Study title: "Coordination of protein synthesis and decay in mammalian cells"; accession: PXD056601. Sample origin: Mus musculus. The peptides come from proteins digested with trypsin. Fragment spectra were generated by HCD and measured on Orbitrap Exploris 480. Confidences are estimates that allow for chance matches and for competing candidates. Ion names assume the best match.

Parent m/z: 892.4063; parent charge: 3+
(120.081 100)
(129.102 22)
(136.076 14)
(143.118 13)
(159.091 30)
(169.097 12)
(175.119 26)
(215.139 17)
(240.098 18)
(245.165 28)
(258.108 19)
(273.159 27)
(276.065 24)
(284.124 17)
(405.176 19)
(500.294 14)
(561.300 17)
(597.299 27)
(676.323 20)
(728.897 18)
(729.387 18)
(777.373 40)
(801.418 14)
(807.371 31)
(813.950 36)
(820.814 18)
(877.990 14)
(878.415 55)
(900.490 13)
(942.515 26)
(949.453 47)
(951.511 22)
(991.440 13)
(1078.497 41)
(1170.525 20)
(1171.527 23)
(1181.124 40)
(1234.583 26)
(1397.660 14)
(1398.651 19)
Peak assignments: 175.119 (y1 +R); 777.373 (y7); 878.415 (y8 +T); 949.453 (y9 +A); 1078.497 (y10 +E); 1234.583 (y12 +GV); 258.108 (b2 +EQ); 405.176 (b3 +F); 240.098 (b2-H2O); 169.097 (int(PA)); 120.081 (imm(F)); 159.091 (imm(W))
Match: EQFWPAVC(+57.02)EFFGVEATGEESSIR (90%)
Theoretical neutral mass: 2674.2010 Da; Bonds covered: 8 of 22; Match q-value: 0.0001; Taxon: Mus musculus; Measured neutral mass: 2674.197 Da